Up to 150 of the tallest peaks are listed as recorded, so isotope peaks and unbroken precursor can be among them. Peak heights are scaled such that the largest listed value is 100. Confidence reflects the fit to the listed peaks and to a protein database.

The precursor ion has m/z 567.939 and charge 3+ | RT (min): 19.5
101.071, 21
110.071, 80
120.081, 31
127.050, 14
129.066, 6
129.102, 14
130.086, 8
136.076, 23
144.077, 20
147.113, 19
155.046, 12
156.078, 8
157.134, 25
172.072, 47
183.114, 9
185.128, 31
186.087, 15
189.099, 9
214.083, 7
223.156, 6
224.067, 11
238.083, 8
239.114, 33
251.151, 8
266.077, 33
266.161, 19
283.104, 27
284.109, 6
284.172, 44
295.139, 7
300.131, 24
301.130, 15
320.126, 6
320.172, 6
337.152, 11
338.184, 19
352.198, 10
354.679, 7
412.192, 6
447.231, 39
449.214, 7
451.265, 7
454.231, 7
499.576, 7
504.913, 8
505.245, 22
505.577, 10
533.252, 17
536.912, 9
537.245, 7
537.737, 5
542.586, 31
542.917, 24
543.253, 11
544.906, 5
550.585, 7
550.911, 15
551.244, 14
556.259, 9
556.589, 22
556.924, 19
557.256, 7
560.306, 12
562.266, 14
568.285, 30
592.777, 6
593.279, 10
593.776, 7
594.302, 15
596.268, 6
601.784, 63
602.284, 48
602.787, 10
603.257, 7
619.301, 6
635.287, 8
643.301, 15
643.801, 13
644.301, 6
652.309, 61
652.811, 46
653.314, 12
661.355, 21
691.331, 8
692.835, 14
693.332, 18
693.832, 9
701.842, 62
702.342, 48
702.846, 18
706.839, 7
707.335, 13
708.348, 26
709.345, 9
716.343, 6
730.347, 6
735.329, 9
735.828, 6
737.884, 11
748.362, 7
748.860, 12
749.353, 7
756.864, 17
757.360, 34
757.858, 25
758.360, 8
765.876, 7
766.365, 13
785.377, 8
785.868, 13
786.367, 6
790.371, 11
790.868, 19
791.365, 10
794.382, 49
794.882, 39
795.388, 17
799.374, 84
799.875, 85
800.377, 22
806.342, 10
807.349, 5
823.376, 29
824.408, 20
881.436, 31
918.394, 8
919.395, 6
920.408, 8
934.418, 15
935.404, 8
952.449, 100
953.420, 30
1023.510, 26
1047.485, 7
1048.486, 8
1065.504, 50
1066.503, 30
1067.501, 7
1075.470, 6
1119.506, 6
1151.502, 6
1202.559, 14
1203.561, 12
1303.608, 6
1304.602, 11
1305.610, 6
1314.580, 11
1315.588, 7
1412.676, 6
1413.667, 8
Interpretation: NGQVTHIEDNFYHK, 99%
PTMs: none | Monoisotopic mass: 1700.7907 Da | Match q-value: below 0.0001 | Protein's organism: Cellulophaga lytica | Residues whose order the peaks leave open: I7-E8
Matched peaks: 101.071 immonium Q; 110.071 immonium H; 120.081 immonium F; 129.102 y1-H2O; 130.086 y1-NH3; 136.076 immonium Y; 144.077 a2; 147.113 y1; 155.046 b2-NH3; 172.072 b2; 186.087 internal GQ; 223.156 internal HI-CO; 239.114 internal TH; 251.151 internal HI; 266.161 y2-H2O; 283.104 b3-NH3; 284.109 b3-NH3+i; 284.172 y2; 300.131 b3; 301.130 internal YH; 320.172 internal VTH-H2O; 338.184 internal VTH; 352.198 internal THI; 354.679 y5^2; 412.192 y6^2; 447.231 y3; 451.265 internal VTHI; 533.252 y8^2; 562.266 parent-NH3^3; 592.777 y9-H2O^2; 594.302 y4; 601.784 y9^2; 602.284 y9^2+i; 602.787 y9^2+2i; 619.301 b6-H2O; 643.301 y10-H2O^2; 643.801 y10-H2O^2+i; 644.301 y10-H2O^2+2i; 652.309 y10^2; 652.811 y10^2+i; 653.314 y10^2+2i; 692.835 y11-H2O^2; 693.332 y11-NH3^2; 693.832 y11-NH3^2+i; 701.842 y11^2; 702.342 y11^2+i; 702.846 y11^2+2i; 708.348 y5; 709.345 y5+i; 756.864 y12-H2O^2; 757.360 y12-NH3^2; 757.858 y12-NH3^2+i; 758.360 y12-NH3^2+2i; 765.876 y12^2; 785.377 y13-H2O^2; 785.868 y13-NH3^2; 786.367 y13-NH3^2+i; 794.382 y13^2; 794.882 y13^2+i; 795.388 y13^2+2i; 806.342 y6-NH3; 807.349 y6-NH3+i; 823.376 y6; 1047.485 y8-H2O; 1048.486 y8-H2O+i; 1065.504 y8; 1066.503 y8+i; 1067.501 y8+2i; 1202.559 y9; 1203.561 y9+i; 1303.608 y10
Likely co-fragmented peptide: LAAGYTLGENK (2+), giving 185.128 b2; 560.306 y5; 661.355 y6; 881.436 y8; 1023.510 y10

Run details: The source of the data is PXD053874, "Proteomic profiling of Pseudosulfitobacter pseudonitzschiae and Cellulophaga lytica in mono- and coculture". Species listed for the study: Cellulophaga lytica and Pseudosulfitobacter pseudonitzschiae. Recorded for this sample: material: cells from agar colonies; medium: RMAR agar (1.2% agar). enzyme=trypsin. Instrument = Orbitrap Exploris 480; fragmentation = HCD.